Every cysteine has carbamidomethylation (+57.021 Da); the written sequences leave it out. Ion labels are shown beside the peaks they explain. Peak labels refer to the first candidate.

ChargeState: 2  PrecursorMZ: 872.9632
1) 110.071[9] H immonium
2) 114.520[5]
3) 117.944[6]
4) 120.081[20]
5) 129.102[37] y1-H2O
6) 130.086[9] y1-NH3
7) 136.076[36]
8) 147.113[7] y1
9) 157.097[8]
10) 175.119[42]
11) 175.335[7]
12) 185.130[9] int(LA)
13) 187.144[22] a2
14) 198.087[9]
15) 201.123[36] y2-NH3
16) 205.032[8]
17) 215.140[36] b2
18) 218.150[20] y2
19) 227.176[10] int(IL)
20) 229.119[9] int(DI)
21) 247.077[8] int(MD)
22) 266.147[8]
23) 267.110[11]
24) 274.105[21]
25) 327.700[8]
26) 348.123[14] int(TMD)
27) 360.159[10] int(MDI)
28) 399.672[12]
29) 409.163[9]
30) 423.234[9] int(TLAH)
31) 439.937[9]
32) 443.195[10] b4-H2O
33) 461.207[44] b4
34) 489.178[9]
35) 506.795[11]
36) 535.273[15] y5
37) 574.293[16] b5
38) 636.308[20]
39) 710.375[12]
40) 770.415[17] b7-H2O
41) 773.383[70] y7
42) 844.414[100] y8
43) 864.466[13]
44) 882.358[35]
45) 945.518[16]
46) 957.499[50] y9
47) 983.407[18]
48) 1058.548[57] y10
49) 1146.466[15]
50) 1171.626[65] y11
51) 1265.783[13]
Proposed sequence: LTMDILTLAHTSTEAK
Posterior probability: 99%
Mods: none | Elemental formula: C75H129N19O26S | Precursor mass error: +2.4 ppm | Precursor neutral mass: 1743.912 Da

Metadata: Sample species: Homo sapiens. Fragmentation = HCD.